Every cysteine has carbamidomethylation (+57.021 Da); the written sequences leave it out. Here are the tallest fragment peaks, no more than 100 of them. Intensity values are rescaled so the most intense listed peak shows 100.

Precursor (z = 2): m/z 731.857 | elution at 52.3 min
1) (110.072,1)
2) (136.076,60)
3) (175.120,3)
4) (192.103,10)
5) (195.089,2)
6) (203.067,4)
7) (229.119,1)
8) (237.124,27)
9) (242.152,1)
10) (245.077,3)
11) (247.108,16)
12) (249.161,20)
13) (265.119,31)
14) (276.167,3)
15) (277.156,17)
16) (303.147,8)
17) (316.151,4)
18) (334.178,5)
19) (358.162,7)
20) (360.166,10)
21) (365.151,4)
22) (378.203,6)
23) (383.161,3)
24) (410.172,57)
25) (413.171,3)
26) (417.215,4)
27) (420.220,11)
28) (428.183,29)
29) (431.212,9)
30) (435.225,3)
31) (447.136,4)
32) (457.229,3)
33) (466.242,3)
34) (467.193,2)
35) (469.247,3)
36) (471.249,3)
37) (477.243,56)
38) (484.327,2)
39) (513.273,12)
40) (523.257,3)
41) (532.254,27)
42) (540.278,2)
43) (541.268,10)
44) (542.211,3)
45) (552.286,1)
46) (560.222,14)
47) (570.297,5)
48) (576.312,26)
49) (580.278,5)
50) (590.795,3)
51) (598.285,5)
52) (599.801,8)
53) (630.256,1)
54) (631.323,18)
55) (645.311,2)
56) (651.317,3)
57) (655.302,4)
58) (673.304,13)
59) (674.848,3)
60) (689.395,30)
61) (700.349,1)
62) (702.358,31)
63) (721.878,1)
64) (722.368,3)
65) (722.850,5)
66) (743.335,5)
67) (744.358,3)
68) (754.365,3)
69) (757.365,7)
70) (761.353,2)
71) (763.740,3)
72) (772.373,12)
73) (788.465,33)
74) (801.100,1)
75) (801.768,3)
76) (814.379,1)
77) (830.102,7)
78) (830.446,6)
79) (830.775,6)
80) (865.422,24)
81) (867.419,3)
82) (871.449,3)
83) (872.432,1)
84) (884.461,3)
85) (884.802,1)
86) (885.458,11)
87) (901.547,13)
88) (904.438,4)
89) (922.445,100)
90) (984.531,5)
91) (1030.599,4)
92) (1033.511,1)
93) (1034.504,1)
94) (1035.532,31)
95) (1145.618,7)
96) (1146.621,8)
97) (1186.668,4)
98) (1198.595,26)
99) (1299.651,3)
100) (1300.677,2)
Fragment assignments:
303.147	y2
360.166	y3
532.254	y5
631.323	y6
702.358	y7
865.422	y8
922.445	y9
1035.532	y10
1198.595	y11
599.801	y11^2
1299.651	y12
265.119	b2
428.183	b3
541.268	b4
598.285	b5
761.353	b6
904.438	y9-H2O
590.795	y11-H2O^2
247.108	b2-H2O
410.172	b3-H2O
523.257	b4-H2O
580.278	b5-H2O
814.379	b7-H2O
237.124	a2
513.273	a4
570.297	a5
722.850	parent-H2O^2
195.089	internal-GH
249.161	internal-YL-CO
277.156	internal-YL
334.178	internal-YLG
378.203	internal-TYL
435.225	internal-TYLG
110.072	imm H
136.076	imm Y
Sequences that fit:
1) YTYLGYAVTAGHF (confidence 99%)
Chemical formula: C71H95N15O19; Intensity explained: 60%; Order taken from the database: T9-A10, H12-F13

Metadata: The specimen is from Homo sapiens. Ions fragmented via HCD.